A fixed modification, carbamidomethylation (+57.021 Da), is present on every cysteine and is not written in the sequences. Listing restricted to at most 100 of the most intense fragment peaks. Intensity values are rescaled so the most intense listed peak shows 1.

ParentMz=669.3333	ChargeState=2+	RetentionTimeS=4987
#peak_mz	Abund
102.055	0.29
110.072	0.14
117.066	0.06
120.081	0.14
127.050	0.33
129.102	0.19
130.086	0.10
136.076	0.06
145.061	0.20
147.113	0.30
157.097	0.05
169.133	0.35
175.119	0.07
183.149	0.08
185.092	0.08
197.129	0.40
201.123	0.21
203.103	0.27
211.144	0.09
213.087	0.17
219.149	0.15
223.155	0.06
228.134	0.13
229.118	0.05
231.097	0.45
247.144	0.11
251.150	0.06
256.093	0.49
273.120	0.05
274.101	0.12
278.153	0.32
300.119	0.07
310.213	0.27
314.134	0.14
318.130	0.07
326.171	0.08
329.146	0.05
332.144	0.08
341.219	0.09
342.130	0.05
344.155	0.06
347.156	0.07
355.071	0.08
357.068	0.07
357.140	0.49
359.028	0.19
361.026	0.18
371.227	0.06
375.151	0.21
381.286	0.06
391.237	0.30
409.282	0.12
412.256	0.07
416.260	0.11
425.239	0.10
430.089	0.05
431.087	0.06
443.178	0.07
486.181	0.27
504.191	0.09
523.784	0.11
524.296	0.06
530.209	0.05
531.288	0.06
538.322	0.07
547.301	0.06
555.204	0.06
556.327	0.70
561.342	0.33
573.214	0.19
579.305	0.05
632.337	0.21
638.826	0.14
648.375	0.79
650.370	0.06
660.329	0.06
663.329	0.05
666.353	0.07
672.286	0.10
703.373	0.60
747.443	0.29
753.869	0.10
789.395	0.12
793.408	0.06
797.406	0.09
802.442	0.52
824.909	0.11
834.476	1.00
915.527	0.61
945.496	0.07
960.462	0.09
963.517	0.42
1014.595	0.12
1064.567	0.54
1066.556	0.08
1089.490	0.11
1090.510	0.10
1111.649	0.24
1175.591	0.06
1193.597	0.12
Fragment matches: 834.48 y8; 648.38 y6; 1064.57 y10; 357.14 b3-H2O; 256.09 b2-H2O; 963.52 y9; 561.34 y5; 278.15 y2; 147.11 y1; 391.24 y3; 102.06 immonium E; 747.44 y7; 486.18 b4-H2O; 375.15 b3; 145.06 b1; 129.10 y1-H2O; 573.21 b5-H2O; 274.10 b2; 1193.60 y11; 523.78 y10-H2O++; 130.09 y1-NH3; 672.29 b6-H2O; 504.19 b4; 300.12 int(TES-H2O); 347.16 a3; 318.13 int(TES); 117.07 a1; 660.33 parent-H2O++; 1175.59 y11-H2O; 371.23 int(SGLL)
Match: [Carbamyl]-TETESVSGLLMK (very strong)
Modified residues: carbamylation on the N-terminus | Calculated monoisotopic mass: 1336.6544 Da | Share of listed intensity explained: 43% | Bonds covered: 10 of 11 | Protein: E3 ubiquitin-protein ligase Arkadia (RNF111, Q6ZNA4) | Protein's organism: Homo sapiens | Precursor neutral mass: 1336.652 Da | Residues whose order the peaks leave open: G8-L9

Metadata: Sample origin: Homo sapiens. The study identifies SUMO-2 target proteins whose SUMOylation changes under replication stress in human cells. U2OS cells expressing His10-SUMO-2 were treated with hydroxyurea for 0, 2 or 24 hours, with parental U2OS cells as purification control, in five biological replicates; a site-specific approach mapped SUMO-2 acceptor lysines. Sample conditions: strain: U2OS; extract: His10-SUMO-2 conjugate purification (denaturing). Proteins were digested with trypsin. Fragmentation was carried out by HCD.